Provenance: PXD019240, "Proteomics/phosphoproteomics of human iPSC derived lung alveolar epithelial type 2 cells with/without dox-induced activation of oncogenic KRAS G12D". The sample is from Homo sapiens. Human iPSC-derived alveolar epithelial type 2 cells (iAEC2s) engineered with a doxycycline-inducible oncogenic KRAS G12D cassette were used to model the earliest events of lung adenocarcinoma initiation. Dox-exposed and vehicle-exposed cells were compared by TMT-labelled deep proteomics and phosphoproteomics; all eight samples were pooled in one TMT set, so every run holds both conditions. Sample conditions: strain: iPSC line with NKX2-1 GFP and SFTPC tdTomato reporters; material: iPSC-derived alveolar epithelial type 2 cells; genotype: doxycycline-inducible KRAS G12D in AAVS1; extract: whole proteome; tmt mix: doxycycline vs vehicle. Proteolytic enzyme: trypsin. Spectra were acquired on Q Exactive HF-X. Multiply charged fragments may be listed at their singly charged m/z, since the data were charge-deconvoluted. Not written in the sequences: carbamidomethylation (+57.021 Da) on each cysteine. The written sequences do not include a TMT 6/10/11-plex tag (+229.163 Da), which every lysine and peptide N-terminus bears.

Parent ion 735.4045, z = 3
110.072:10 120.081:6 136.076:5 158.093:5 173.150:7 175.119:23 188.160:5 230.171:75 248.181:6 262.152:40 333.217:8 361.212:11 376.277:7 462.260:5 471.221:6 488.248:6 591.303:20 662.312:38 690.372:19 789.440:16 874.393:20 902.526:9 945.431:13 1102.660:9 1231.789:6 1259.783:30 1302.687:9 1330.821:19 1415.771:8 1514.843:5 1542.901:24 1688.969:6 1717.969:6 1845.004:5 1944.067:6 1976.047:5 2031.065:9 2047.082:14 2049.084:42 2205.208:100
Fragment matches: 175.12 y1+, 262.15 y2+, 488.25 y4+, 662.31 y6+, 874.39 y8+, 945.43 y9+, 1302.69 y10+, 1415.77 y11+, 1514.84 y12+, 361.21 b1+, 462.26 b2+, 591.30 b3+, 690.37 b4+, 789.44 b5+, 902.53 b6+, 1259.78 b7+, 1330.82 b8+, 1542.90 b10+, 158.09 y1-NH3+, 471.22 y4-NH3+, 333.22 a1+, 1231.79 a7+, 230.17 cleaved tag
Top candidate: MTEVVLKAPDSSPESR - 99%
Modified residues: only the fixed ones; Calculated monoisotopic mass: 2203.1924 Da; Explained intensity: 63%; Cleavages seen: 12 of 15; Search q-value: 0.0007; Protein match: Nesprin-2 (SYNE2, Q8WXH0); Position in protein: 3065-3080; Organism: Homo sapiens; Measured neutral mass: 2203.192 Da; Residues whose order the peaks leave open: P9-D10, P13-E14